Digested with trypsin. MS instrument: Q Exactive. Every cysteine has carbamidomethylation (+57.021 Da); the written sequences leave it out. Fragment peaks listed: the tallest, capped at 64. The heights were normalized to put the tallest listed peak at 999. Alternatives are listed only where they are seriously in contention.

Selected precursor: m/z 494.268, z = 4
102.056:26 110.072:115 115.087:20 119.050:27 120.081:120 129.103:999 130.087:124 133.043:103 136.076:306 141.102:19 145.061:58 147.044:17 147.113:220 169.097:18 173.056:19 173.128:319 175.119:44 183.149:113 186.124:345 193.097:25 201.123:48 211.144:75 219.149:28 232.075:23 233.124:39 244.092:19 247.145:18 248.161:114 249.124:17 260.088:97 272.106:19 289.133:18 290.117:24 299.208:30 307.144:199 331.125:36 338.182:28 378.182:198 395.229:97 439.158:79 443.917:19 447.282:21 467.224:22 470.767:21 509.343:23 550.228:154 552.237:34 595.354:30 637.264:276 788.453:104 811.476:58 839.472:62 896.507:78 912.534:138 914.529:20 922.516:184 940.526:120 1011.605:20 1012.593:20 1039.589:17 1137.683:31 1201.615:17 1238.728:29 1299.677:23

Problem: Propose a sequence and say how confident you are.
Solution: LGKPLIDRPFTVSGDACK - 99%

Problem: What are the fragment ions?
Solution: 120.081 immonium F, 129.103 y1-H2O, 130.087 y1-NH3, 133.043 immonium C(cam), 141.102 b3-H2O^2+, 147.113 y1, 244.092 int GDA, 260.088 int SGD, 289.133 y2-H2O, 290.117 y2-NH3, 299.208 b3, 307.144 y2, 331.125 int SGDA, 378.182 y3, 447.282 b8^2+, 509.343 b5, 550.228 y5, 595.354 int PLIDR, 637.264 y6, 1137.683 b10, 1238.728 b11

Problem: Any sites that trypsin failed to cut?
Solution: No missed sites.

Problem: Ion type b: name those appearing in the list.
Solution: b3, b5, b8, b10 and b11.

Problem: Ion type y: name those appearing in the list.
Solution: y1, y2, y3, y5 and y6.